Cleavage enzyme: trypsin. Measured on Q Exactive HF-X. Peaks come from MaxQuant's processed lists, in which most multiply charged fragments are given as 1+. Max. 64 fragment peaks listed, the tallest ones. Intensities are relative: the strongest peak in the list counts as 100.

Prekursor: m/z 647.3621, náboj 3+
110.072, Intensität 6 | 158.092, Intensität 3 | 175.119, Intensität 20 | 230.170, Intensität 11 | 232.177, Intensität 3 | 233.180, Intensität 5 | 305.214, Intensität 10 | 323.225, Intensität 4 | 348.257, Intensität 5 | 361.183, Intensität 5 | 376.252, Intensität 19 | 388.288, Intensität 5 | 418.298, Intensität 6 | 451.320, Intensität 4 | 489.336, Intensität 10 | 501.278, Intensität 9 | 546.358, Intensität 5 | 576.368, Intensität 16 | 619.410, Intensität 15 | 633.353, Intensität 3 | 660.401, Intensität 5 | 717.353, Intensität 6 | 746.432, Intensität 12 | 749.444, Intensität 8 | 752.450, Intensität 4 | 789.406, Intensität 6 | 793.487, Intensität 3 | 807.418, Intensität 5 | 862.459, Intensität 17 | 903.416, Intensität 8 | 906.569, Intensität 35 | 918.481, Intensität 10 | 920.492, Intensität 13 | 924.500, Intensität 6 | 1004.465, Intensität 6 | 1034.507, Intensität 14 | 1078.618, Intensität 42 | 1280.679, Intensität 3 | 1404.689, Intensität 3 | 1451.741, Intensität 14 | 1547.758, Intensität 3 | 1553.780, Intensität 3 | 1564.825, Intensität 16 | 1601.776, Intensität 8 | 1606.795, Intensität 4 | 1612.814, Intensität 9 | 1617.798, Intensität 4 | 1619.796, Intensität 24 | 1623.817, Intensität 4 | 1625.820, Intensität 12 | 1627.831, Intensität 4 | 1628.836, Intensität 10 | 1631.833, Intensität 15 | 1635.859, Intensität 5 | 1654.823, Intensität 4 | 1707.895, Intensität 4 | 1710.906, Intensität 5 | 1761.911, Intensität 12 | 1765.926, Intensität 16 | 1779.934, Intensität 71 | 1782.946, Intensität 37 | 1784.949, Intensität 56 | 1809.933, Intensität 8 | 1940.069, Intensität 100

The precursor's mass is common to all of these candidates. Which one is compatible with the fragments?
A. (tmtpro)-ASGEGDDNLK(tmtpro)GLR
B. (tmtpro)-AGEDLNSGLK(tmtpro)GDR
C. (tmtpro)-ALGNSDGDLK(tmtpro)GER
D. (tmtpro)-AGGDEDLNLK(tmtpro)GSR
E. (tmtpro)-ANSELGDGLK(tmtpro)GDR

C: (tmtpro)-ALGNSDGDLK(tmtpro)GER.

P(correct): 0.99
Peak annotations: 158.092: y1-17 | 175.119: y1 | 305.214: cleaved tag | 348.257: a1 | 361.183: y3 | 376.252: b1 | 489.336: b2 | 546.358: b3 | 660.401: b4 | 793.487: y4 | 862.459: b6 | 906.569: y5 | 1034.507: b8 | 1078.618: y7 | 1280.679: y9 | 1451.741: y11 | 1564.825: y12 | 1940.069: prec